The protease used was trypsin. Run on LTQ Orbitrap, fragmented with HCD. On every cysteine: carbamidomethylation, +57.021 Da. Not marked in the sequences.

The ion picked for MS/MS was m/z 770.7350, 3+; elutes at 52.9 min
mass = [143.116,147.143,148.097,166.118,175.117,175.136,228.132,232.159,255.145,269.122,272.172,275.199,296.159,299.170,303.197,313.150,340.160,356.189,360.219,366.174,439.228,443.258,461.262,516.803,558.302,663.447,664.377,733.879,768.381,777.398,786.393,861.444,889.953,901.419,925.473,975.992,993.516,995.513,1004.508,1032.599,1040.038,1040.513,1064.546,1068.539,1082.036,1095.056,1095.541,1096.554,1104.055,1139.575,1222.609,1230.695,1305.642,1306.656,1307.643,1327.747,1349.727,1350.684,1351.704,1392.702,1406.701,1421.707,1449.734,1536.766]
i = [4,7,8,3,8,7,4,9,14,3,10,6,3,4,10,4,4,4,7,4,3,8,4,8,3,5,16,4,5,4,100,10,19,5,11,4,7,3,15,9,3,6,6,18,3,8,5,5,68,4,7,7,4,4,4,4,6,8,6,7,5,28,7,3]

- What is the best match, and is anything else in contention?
  [+32.0564]-AAGAGTAGPASGPGVVRDPMASQPR (0.90)

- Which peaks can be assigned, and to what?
  175.117: y1
272.172: y2
558.302: y5
786.393: y7
901.419: y8
733.879: y14 2+
777.398: y15 2+
861.444: y17 2+
889.953: y18 2+
925.473: y19 2+
975.992: y20 2+
1004.508: y21 2+
1104.055: y24 2+
175.136: b2
232.159: b3
303.197: b4
360.219: b5
461.262: b6
1068.539: b24 2+
255.145: y2-NH3
768.381: y7-H2O
1139.575: y10-NH3
1392.702: y13-NH3
1449.734: y14-NH3
1536.766: y15-NH3
995.513: y21-H2O 2+
1095.056: y24-H2O 2+
1095.541: y24-NH3 2+
443.258: b6-H2O
147.143: a2
313.150: internal SQP

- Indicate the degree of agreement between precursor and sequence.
  Using the theoretical m/z of 770.7355, one obtains an error of -0.7 ppm.

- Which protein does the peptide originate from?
  Telomeric repeat-binding factor 2 (Terf2, O35144), residues 2 to 26.